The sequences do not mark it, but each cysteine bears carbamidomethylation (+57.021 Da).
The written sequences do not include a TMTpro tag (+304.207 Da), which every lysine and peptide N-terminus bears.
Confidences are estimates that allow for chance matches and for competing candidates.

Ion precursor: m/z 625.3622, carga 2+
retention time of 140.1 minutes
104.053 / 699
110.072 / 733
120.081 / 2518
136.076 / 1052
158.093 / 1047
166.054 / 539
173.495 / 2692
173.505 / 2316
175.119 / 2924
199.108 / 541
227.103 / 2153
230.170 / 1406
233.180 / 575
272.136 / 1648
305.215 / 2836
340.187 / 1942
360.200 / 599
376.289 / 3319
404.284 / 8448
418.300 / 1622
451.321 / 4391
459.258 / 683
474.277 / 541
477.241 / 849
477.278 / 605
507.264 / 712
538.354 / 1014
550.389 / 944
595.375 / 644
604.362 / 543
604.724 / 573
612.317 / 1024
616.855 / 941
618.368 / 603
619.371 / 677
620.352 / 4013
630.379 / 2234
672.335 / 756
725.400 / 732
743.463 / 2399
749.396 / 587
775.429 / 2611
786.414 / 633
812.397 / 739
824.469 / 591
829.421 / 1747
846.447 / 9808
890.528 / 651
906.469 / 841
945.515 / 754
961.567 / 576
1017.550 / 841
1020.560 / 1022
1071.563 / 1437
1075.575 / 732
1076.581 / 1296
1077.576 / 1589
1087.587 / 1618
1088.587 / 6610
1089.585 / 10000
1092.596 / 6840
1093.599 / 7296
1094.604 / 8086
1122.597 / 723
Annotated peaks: [(175.119, "y1"), (360.200, "y3"), (507.264, "y4"), (620.352, "y5"), (749.396, "y6"), (846.447, "y7"), (404.284, "b1"), (630.379, "b3"), (743.463, "b4"), (890.528, "b5"), (961.567, "b6"), (158.093, "y1-NH3"), (272.136, "y2-NH3"), (829.421, "y7-NH3"), (376.289, "a1"), (616.855, "prec-NH3++"), (340.187, "internal PEL"), (672.335, "internal PELFAN"), (120.081, "imm(F)"), (305.215, "whole tag")]
Top candidate: VPELFANR
Match confidence: 99%
Chemical formula: C51[13C]7H93N13[15N]2O15; Explained intensity: 38%; Bonds covered: 7 of 7; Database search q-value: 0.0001; Protein match: Regulator of chromosome condensation (Rcc1, Q8VE37); Residues: 207-214

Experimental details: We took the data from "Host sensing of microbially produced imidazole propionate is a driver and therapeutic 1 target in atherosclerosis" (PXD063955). Species sampled: Mus musculus. The peptides come from proteins digested with trypsin. The spectra come from Orbitrap Fusion, and fragmentation was by HCD.